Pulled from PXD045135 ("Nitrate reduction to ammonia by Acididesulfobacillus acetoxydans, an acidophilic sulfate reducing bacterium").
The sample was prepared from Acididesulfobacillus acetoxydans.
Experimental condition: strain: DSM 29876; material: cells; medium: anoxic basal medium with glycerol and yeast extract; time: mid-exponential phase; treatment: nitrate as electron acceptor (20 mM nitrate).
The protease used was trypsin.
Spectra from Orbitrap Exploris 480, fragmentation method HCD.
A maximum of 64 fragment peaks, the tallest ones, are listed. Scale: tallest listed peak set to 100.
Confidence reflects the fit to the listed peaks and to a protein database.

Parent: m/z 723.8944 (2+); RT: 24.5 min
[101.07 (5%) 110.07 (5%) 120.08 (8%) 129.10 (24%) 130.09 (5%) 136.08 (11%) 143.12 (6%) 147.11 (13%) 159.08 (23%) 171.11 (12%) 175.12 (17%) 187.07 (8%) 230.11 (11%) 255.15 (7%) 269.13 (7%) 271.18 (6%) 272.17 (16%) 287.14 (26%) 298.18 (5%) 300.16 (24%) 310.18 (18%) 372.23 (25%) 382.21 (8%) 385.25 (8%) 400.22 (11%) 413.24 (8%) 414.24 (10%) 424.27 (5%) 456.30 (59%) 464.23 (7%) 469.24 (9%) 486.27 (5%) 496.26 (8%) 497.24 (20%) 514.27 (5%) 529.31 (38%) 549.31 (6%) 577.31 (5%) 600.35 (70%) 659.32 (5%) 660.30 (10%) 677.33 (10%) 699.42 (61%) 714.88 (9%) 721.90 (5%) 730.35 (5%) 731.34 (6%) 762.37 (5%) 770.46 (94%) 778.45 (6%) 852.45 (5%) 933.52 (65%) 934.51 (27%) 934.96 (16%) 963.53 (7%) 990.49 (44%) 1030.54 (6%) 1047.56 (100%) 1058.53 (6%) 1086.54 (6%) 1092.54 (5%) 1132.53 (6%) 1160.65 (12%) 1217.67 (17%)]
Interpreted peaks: y1 +R (175.12); y2 +P (272.17); y3 +L (385.25); y5 +GS (529.31); y6 +A (600.35); y7 +V (699.42); y8 +A (770.46); y9 +Y (933.52); y10 +N (1047.56); y11 +L (1160.65); y12 +G (1217.67); b2 +TG (159.08); b3 +A (230.11); b4 +G (287.14); b5 +L (400.22); b6 +N (514.27); b7 +Y (677.33); y2-NH3 (255.15); y10-NH3 (1030.54); b4-H2O (269.13); b5-H2O (382.21); b6-H2O (496.26); b6-NH3 (497.24); b7-H2O (659.32); b7-NH3 (660.30); b8-H2O (730.35); b8-NH3 (731.34); a5 (372.23); a6 (486.27); parent-H2O++ (714.88); GL-CO internal (143.12); GL internal (171.11); SLP internal (298.18); immonium Y (136.08)
Top hit: TGAGLNYAVAGSLPR
Estimated probability: 99%
PTMs: none; Chemical formula: C63H103N19O20; Intensity explained: 67%; Bonds covered: 12 of 14; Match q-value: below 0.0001; Source protein: Bacterial capsule synthesis protein PGA_cap YfkN (DEACI_0585, A0A8S0WNU7); Position in protein: 1105-1119; Taxon: Acididesulfobacillus acetoxydans; Measured neutral mass: 1445.774 Da